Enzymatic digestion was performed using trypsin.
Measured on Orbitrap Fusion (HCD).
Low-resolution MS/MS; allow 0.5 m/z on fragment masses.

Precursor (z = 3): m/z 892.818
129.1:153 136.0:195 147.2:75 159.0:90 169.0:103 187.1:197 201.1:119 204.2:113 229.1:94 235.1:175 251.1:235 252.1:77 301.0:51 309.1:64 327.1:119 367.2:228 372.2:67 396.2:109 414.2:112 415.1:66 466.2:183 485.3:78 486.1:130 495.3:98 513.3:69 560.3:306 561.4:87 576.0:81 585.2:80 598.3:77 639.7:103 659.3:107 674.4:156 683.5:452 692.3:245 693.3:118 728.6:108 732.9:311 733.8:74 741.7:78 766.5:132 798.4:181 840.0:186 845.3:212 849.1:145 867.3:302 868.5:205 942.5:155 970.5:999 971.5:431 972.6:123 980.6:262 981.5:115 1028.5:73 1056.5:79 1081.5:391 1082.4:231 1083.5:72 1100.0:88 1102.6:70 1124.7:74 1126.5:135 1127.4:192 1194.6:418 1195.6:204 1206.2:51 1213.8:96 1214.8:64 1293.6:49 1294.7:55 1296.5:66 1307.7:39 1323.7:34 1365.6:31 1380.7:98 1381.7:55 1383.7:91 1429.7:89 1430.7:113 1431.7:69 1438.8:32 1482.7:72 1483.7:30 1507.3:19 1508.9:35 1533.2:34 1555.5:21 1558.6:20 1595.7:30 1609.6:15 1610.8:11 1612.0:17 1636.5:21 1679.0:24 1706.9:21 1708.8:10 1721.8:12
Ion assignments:
147.2 y1
204.2 y2
367.2 y3
466.2 y4
766.5 y7
867.3 y8
980.6 y9
1194.6 y11
1293.6 y12
1380.7 y13
1508.9 y14
1706.9 y16
1213.8 y22^2
251.1 b2
970.5 b8
585.2 b10^2
1296.5 b11
1383.7 b12
692.3 b12^2
1482.7 b13
495.3 b13^3
1595.7 b14
798.4 b14^2
849.1 b15^2
1056.5 b19^2
129.1 y1-H2O
187.1 y2-NH3
1365.6 b12-H2O
683.5 b12-H2O^2
732.9 b13-H2O^2
840.0 b15-H2O^2
942.5 a8
1081.5 y10 or y20^2
136.0 immonium Y
868.5 y8 13C
971.5 b8 13C
981.5 y9 13C
1195.6 y11 13C
1381.7 y13 13C
1483.7 b13 13C
Candidate: LHTYRDAIPTQSVLTITSNVVYGK - 0.99
Monoisotopic mass: 2675.4283 Da
Explained intensity: 61%
Backbone bonds with an ion: 15 of 23
Residues the ladder does not order: L1-H2, T3-I8, P9-T10, S18-N19